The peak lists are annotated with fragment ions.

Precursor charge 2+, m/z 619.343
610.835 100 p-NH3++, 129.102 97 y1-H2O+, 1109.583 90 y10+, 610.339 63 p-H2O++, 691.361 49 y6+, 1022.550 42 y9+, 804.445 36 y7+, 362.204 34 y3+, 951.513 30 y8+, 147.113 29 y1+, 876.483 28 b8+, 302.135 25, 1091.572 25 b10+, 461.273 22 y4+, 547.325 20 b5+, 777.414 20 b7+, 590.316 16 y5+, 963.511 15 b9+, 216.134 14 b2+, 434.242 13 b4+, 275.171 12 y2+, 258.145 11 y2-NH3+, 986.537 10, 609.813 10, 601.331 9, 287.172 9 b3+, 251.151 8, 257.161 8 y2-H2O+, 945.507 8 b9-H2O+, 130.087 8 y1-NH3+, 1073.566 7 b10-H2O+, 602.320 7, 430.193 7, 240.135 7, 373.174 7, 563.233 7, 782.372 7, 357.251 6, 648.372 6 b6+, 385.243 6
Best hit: KSAFLTEVSQK (prob. 0.99)
Intensity explained: 88%
Stretches of unproven order: none

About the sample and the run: Conditions of this sample: run type: standard. MS/MS fragmentation: HCD. Source: synthetic peptides.